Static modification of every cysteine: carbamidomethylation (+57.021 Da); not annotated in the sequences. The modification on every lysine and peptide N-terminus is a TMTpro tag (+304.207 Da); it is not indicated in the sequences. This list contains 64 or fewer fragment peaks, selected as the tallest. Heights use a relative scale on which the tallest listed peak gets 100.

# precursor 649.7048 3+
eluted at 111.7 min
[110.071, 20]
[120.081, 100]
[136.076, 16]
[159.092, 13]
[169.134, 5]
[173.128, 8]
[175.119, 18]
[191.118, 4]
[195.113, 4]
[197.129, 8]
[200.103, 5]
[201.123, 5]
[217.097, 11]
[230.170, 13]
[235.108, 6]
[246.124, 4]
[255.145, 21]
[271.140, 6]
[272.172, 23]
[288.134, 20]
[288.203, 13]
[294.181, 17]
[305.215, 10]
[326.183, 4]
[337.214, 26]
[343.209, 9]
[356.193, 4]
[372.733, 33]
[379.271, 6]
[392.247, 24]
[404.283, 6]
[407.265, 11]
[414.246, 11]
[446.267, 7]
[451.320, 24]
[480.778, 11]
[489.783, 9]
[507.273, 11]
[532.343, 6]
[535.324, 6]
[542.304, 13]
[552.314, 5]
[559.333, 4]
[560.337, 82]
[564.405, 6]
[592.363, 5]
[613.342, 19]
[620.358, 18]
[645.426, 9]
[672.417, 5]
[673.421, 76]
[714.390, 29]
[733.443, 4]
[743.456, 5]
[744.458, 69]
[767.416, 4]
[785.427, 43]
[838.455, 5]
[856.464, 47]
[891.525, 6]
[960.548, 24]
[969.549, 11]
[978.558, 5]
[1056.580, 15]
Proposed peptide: SPALAFSLAATAQAAPR
Match probability: 99%
Other contenders: -
Mass error: +0.8 ppm
Bonds covered: 15 of 16
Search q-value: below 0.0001
Precursor neutral mass: 1946.093 Da
Residues whose order the peaks leave open: P2-A3
Fragment matches: 120.081 [imm(F)] | 173.128 [internal-SL-CO] | 175.119 [y1] | 200.103 [internal-AQ] | 201.123 [internal-SL] | 217.097 [internal-FS-H2O] | 235.108 [internal-FS] | 255.145 [y2-NH3] | 271.140 [internal-AQA] | 272.172 [y2] | 305.215 [cleaved tag] | 326.183 [y3-NH3] | 343.209 [y3] | 392.247 [b1] | 414.246 [y4] | 532.343 [a3] | 542.304 [y5] | 560.337 [b3] | 613.342 [y6] | 645.426 [a4] | 673.421 [b4] | 714.390 [y7] | 744.458 [b5] | 767.416 [y8-H2O] | 785.427 [y8] | 838.455 [y9-H2O] | 856.464 [y9] | 891.525 [b6] | 960.548 [b7-H2O] | 969.549 [y10] | 978.558 [b7] | 1056.580 [y11]

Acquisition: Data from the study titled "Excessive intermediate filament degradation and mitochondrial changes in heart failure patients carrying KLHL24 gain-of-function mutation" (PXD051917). Biological source: Homo sapiens. Proteolysis: trypsin. Instrument used: Orbitrap Exploris 480. Fragmentation used: HCD.